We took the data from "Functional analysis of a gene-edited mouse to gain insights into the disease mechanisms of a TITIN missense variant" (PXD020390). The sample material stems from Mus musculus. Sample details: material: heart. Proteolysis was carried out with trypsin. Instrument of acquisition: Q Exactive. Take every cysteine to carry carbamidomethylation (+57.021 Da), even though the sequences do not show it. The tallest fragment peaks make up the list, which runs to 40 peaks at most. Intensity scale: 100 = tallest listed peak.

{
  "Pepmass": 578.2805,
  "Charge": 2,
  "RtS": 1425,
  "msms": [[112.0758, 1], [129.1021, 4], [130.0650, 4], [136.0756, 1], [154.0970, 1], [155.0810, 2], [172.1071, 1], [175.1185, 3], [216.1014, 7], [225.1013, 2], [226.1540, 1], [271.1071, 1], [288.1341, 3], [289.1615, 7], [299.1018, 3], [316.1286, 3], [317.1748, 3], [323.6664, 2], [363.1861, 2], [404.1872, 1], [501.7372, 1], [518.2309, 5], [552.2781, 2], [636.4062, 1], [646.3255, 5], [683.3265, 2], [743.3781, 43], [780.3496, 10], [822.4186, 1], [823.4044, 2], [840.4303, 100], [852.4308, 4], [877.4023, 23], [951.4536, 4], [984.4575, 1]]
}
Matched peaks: y1 = 175.1185, internal PK = 226.1540, a2 = 288.1341, y3 = 289.1615, b2 = 316.1286, y6^2 = 323.6664, y7-H2O^2 = 363.1861, y4 = 404.1872, y5 = 518.2309, internal PPKND = 552.2781, y6 = 646.3255, y7 = 743.3781, y8-H2O = 822.4186, y8-NH3 = 823.4044, y8 = 840.4303, y9-H2O = 951.4536
Call: WEPPKNDGGR
Reliability: near certain, 99%
Competing matches: n/a
PTMs: none; Molecular formula: C50H74N16O16; Theoretical neutral mass: 1154.5469 Da; Precursor error: -0.4 ppm; Share of listed intensity explained: 72%; Backbone bonds with an ion: 7 of 9; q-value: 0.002; Source protein: Titin (Ttn, A2ASS6); Protein's organism: Mus musculus